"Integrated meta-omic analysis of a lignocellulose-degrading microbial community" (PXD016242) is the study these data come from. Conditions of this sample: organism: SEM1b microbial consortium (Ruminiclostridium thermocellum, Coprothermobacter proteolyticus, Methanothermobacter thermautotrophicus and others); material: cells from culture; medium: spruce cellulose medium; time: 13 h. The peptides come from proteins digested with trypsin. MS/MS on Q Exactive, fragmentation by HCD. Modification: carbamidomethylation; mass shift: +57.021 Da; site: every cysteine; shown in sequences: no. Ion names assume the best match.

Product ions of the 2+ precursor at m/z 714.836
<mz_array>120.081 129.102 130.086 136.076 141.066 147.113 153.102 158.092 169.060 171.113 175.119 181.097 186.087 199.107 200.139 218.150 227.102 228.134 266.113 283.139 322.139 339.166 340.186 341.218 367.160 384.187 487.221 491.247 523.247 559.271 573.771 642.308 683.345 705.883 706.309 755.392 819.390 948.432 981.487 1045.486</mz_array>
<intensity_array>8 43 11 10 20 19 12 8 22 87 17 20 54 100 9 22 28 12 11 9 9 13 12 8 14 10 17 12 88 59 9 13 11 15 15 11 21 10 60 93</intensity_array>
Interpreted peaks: 129.102 [y1-H2O], 130.086 [y1-NH3], 147.113 [y1], 158.092 [a2], 169.060 [b2-NH3], 171.113 [internal PT-CO], 181.097 [internal PT-H2O], 186.087 [b2], 199.107 [internal PT], 200.139 [y2-H2O], 218.150 [y2], 227.102 [internal PE], 266.113 [b3-NH3], 283.139 [b3], 340.186 [internal PEI], 367.160 [b4-NH3], 384.187 [b4], 487.221 [internal PEIM[Oxidation]], 491.247 [y9-CH4SO^2], 523.247 [y9^2], 559.271 [y5], 573.771 [y10^2], 642.308 [y6-CH4SO], 706.309 [y6], 755.392 [y7-CH4SO], 819.390 [y7], 948.432 [y8], 981.487 [y9-CH4SO], 1045.486 [y9]
Sequence: ANPTPEIM[Oxidation]PDEAK
ID confidence: very high
Mods: oxidation on M8
Calculated monoisotopic mass: 1427.6602 Da
Cleavages seen: 9 of 12
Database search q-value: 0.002
From protein: Malic protein NAD-binding protein (Cthe_0344, A3DCA3)